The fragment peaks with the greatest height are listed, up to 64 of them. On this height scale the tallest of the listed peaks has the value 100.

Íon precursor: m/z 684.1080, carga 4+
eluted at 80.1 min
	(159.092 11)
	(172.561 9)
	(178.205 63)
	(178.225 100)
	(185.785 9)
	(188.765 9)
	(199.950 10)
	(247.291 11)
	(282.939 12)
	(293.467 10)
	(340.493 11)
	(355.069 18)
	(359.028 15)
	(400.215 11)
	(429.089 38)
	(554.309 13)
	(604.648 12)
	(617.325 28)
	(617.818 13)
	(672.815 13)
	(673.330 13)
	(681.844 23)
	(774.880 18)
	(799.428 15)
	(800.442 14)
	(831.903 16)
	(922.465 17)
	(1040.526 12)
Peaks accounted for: 159.092 = imm(W), 400.215 = y3-NH3, 554.309 = y4, 617.325 = y10++, 673.330 = y11-NH3++, 681.844 = y11++, 774.880 = y12++, 800.442 = b12++, 831.903 = y13++
Matches:
1. LLK[GG]QVDFLNWEVTDHNLHELR	90%
Error: -0.2 ppm | Cleavages seen: 6 of 20 | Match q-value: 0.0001 | Protein's organism: Homo sapiens | Residues whose order the peaks leave open: L1-L8, T13-L17, H18-R21

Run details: The sample derives from Homo sapiens. Sample details: strain: HEK293T; material: cells; genotype: mysterin RING finger mutant (H4014N) overexpression; extract: K-ε-GG ubiquitin remnant peptide enrichment. Proteins were cut into peptides with trypsin. Note that the data were acquired on Orbitrap Fusion Lumos with HCD fragmentation.